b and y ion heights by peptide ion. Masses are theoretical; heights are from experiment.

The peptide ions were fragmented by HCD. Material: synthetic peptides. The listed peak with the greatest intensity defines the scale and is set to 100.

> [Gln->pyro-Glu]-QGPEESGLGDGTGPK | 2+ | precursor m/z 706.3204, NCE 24
147.113|9.0 = y1
244.166|7.0 = y2
266.114|10.0 = b3
301.187|9.0 = y3
395.156|34.0 = b4
402.235|3.0 = y4
459.256|19.0 = y5
524.199|32.0 = b5
574.283|8.0 = y6
611.231|12.0 = b6
622.294|10.0 = y13 2+
631.305|62.0 = y7
668.252|10.0 = b7
744.389|15.0 = y8
781.336|9.0 = b8
801.410|48.0 = y9
888.442|100.0 = y10
1017.485|16.0 = y11
1265.528|4.0 = b14

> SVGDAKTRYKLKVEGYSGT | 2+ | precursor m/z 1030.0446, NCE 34
187.108|32.5 = b2
359.156|20.0 = b4
427.182|12.5 = y4
674.391|40.0 = b12 2+
723.925|25.0 = b13 2+
788.446|80.0 = b14 2+
815.437|35.0 = b8
816.957|35.0 = b15 2+
840.410|35.0 = y8
850.970|50.0 = y15 2+
898.489|100.0 = b16 2+
936.994|20.0 = y17 2+
942.005|50.0 = b17 2+
970.515|37.5 = b18 2+
978.500|20.0 = b9
1106.595|45.0 = b10
1219.679|45.0 = b11
1347.774|87.5 = b12
1446.843|37.5 = b13
1501.801|17.5 = y13
1575.885|20.0 = b14

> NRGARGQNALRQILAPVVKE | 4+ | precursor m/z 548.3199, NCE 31
148.060|8.0 = y1
276.155|21.0 = y2
375.224|3.0 = y3
398.890|2.0 = b11 3+
516.966|3.0 = b14 3+
540.645|20.0 = b15 3+
571.345|2.0 = y5
572.996|10.0 = b16 3+
606.019|73.0 = b17 3+
639.041|100.0 = b18 3+
681.740|5.0 = b19 3+
810.464|1.0 = b15 2+
908.524|7.0 = b17 2+